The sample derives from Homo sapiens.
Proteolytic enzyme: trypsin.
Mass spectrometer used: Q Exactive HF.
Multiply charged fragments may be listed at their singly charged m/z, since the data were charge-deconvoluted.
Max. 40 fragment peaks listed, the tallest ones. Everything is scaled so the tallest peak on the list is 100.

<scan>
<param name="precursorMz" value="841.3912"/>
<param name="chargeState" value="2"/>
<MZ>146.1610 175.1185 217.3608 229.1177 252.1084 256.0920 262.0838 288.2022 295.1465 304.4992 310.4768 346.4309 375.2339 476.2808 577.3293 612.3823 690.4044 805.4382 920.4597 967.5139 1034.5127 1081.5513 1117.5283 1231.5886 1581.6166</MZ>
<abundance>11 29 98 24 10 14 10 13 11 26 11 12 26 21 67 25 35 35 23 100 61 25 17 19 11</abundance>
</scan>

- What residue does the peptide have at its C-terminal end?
  Arginine, R.

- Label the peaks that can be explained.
  175.1185 = y1, 288.2022 = y2, 375.2339 = y3, 476.2808 = y4, 577.3293 = y5, 805.4382 = y7, 920.4597 = y8, 1034.5127 = y9, 229.1177 = b2, 1231.5886 = y11-64, 262.0838 = internal NM(+15.99)

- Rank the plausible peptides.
  IDSANM(+15.99)NDDITTSLR, almost certain, 99%

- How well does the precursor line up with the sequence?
  Theoretical m/z 841.3885; mass error +3.2 ppm.

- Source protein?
  Exosome complex exonuclease RRP44 (DIS3, Q9Y2L1), residues 597 to 611.